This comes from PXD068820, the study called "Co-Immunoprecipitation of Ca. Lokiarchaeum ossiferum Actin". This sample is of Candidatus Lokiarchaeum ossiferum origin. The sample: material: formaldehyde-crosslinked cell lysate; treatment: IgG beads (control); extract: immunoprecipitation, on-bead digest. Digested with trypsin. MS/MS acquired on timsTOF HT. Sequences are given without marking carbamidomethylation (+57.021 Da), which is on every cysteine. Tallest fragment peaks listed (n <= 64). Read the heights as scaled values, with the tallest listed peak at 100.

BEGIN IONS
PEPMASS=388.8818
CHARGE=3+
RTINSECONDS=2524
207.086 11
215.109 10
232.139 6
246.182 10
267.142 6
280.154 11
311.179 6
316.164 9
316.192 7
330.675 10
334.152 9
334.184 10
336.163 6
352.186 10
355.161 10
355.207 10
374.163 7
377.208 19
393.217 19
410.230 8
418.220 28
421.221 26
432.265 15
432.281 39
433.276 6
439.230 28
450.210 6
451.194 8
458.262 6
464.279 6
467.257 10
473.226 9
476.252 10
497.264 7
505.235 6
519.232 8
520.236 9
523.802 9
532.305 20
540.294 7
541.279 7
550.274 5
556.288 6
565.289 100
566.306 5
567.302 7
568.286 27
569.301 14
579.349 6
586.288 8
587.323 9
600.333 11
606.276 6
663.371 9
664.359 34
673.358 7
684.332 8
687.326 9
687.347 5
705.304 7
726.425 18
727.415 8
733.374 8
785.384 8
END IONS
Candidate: TIHSFFSVVK
Certainty: 0.95
Runners-up: nothing close
Modified residues: none
Calculated mass: 1163.6339 Da
Precursor error: -8.8 ppm
Bonds covered: 5 of 9
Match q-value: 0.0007
Protein match: Helicase ATP-binding domain-containing protein (NEF87_001046, A0ABY6HQD2)
Protein positions: 840-849
Taxon: Candidatus Lokiarchaeum
Stretches of unproven order: I2-S4, S7-V8, V9-K10
What each peak is: 246.18 (y_2) | 334.18 (b_3-H2O) | 421.22 (b_4-H2O) | 432.28 (y_4) | 439.23 (b_4) | 519.23 (HSFF internal) | 532.31 (y_9++) | 568.29 (b_5-H2O) | 579.35 (y_5) | 586.29 (b_5) | 726.43 (y_6) | 733.37 (b_6)